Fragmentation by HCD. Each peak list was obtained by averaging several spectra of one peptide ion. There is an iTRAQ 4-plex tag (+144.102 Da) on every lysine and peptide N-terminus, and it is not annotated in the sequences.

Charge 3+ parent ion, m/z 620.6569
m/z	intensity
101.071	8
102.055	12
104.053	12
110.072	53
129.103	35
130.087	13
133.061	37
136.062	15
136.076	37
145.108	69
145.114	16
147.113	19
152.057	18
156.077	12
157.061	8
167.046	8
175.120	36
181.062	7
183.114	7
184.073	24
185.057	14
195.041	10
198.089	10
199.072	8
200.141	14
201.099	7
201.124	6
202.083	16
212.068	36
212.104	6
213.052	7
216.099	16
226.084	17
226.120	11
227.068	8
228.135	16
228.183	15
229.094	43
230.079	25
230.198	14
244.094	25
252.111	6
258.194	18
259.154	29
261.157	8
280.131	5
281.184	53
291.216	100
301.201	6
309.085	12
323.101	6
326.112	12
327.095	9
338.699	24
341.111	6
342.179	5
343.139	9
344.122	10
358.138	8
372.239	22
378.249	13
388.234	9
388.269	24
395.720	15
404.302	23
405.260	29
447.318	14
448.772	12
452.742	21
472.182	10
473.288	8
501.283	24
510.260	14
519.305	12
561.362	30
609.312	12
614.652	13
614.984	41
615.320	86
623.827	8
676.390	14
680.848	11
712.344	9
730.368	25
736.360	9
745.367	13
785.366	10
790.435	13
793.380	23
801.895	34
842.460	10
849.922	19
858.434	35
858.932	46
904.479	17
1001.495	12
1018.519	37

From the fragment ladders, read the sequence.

For precursor m/z 620.6569 and charge 3+: neutral mass 1858.949 Da.

Start at 19.018 (water plus a proton) and follow the y series from the C-terminus:
y1 175.120: +156.102 = R
y2 447.318: +272.198 = K(+144.10)
y3 561.362: +114.044 = N
y4 676.390: +115.028 = D
y5 790.435: +114.045 = N
y6 904.479: +114.044 = N
y7 1018.519: +114.040 = N
The whole peptide (MH+) lies 841.44 above the last y ion, matching residues not identified by this step

b-ion ladder, read starting at the N-terminus, from a single proton (1.007):
b1 258.194: +257.187 = L/I with the terminal +144.10
b2 372.239: +114.045 = N
b3 501.283: +129.044 = E
b4 615.320: +114.037 = N
b6 842.460: +227.140 = a gap that could be A + R, or L/I + N, or Q + V

Result: LNEN[227.140]NNNDNKR, incomplete where a mass is shown. L stands for leucine or isoleucine, which have the same mass.

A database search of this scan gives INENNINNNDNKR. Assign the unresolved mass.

227.140 = NI (calculated 227.127)
Calculated mass 1858.949 Da; observed 1858.949 Da.

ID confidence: confident
Peak assignments: 615.320 = b(4) | 145.108 = intact tag | 281.184 = y(3) 2+ | 614.984 = parent-NH3 3+ | 1018.519 = y(7) | 175.120 = y(1) | 801.895 = y(12) 2+ | 561.362 = y(3) | 338.699 = y(4) 2+ | 501.283 = b(3) | 793.380 = y(12)-NH3 2+ | 372.239 = b(2) | 452.742 = y(6) 2+ | 258.194 = b(1) | 904.479 = y(6) | 395.720 = y(5) 2+ | 230.198 = a(1) | 676.390 = y(4) | 447.318 = y(2) | 790.435 = y(5) | 614.652 = parent-H2O 3+ | 102.055 = Imm-E | 1001.495 = y(7)-NH3 | 842.460 = b(6) | 472.182 = internal NENN | 344.122 = internal NND | 712.344 = b(5)-NH3 | 736.360 = y(11)-NH3 2+ | 343.139 = internal NNN | 358.138 = internal NEN | 473.288 = a(3) | 342.179 = internal NNI